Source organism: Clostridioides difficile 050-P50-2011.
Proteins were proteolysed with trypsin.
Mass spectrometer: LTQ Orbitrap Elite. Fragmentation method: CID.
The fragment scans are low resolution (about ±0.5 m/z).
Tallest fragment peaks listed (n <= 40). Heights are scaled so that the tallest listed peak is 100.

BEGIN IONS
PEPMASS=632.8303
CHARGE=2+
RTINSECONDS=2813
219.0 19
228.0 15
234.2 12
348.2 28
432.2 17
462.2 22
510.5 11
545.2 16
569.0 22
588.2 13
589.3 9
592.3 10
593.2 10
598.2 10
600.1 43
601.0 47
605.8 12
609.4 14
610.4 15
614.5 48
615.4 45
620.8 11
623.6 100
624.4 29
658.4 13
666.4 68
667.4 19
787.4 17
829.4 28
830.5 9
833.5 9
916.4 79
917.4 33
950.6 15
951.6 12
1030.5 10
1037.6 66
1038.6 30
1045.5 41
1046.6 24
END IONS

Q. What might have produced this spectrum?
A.
  VQSYEILEQR, 99%

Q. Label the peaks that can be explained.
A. 432.2 is y(3), 545.2 is y(4), 658.4 is y(5), 787.4 is y(6), 950.6 is y(7), 1037.6 is y(8), 228.0 is b(2), 833.5 is b(7), 623.6 is p-H2O(2+), 1038.6 is y(8) iso1

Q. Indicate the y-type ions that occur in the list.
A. y3, y4, y5, y6, y7 and y8.